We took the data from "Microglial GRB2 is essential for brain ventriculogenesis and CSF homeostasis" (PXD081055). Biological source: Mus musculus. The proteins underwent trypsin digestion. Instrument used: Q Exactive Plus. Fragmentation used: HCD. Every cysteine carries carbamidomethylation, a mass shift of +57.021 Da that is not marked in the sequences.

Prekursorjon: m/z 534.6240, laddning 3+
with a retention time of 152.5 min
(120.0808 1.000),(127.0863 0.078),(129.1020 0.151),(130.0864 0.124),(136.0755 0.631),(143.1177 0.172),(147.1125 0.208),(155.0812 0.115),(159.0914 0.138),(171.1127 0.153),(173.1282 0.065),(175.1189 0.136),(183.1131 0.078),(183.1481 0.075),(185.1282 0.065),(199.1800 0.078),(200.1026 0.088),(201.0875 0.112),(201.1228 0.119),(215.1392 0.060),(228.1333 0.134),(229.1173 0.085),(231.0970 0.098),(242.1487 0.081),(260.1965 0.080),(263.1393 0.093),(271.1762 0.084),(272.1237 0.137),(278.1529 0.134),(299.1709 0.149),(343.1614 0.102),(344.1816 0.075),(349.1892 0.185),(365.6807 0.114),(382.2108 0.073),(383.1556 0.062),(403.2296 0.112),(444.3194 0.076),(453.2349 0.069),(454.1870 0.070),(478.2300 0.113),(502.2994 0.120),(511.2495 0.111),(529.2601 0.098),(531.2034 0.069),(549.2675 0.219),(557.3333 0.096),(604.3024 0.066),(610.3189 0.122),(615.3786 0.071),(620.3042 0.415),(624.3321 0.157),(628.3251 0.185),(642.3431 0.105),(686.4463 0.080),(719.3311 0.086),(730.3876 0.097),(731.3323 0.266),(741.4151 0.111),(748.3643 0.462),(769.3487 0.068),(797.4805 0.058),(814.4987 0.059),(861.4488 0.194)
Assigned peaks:
y1 +K 147.1125
y2 +M 278.1529
y3 +A 349.1892
y4 +E 478.2300
y5 +A 549.2675
y6 +A 620.3042
y7 +Q 748.3643
y8 +I 861.4488
b2 +VA 171.1127
b3 +G 228.1333
b4 +A 299.1709
b7 +VTE 628.3251
b8 +L 741.4151
y1-H2O 129.1020
y1-NH3 130.0864
y7-NH3 731.3323
y7-H2O 2+ 365.6807
b7-H2O 610.3189
a2 143.1177
a4 271.1762
internal AGA 200.1026
internal AAE 272.1237
internal AAEA 343.1614
internal TEL 344.1816
Candidates, best first:
1) VAGAVTELIQAAEAMK 99%
Modified residues: none | Chemical formula: C69H120N18O23S | Precursor error: +0.5 ppm | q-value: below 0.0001 | From protein: Talin-2 (Tln2, Q71LX4) | Protein's organism: Mus musculus | Order not shown by the fragments: V1-A2, V5-E7